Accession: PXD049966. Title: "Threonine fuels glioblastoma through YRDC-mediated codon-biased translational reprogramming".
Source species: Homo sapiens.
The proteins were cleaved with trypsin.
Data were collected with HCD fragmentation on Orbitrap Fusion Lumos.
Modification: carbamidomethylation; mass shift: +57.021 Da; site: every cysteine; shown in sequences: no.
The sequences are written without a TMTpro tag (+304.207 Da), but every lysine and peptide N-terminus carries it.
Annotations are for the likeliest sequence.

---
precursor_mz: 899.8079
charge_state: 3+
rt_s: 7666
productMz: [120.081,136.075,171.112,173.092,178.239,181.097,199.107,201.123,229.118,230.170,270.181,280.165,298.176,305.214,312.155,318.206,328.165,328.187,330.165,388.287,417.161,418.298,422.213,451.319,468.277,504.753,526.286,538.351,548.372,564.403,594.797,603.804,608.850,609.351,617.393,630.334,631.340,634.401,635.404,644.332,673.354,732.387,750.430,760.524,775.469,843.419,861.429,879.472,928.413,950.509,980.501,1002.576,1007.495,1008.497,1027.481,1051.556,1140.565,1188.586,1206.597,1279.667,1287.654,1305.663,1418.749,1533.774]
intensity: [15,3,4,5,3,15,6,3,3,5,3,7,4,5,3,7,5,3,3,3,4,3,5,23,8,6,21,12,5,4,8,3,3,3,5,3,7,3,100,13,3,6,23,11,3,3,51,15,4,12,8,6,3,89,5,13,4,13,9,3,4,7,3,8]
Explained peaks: {"y1": 451.319, "y2": 538.351, "y3": 635.404, "y3^2+": 318.206, "y4": 750.430, "y5": 879.472, "y6": 950.509, "y7": 1051.556, "y7^2+": 526.286, "y9": 1279.667, "b1": 468.277, "b2": 631.340, "b3": 732.387, "b4": 861.429, "b5": 1008.497, "b7": 1206.597, "b8": 1305.663, "b9": 1418.749, "b10": 1533.774, "y3-H2O": 617.393, "b4-H2O": 843.419, "b7-H2O": 1188.586, "b8-H2O": 1287.654, "a5": 980.501, "PT-CO internal": 171.112, "TA internal": 173.092, "PT-H2O internal": 181.097, "PT internal": 199.107, "TV internal": 201.123, "LD internal": 229.118, "PTV-H2O internal": 280.165, "PTV internal": 298.176, "DIT-H2O internal": 312.155, "VLD internal": 328.187, "DIT internal": 330.165, "TAED internal": 417.161, "F immonium": 120.081, "Y immonium": 136.075, "whole tag": 305.214}
Likeliest peptide: YYTEFPTVLDITAEDPSK (very high, 99%)
Explained intensity: 82%
Backbone bonds with an ion: 16 of 17
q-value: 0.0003
Protein match: Histone acetyltransferase type B catalytic subunit (HAT1, O14929)
Location: 263-280
Species: Homo sapiens
Measured neutral mass: 2696.402 Da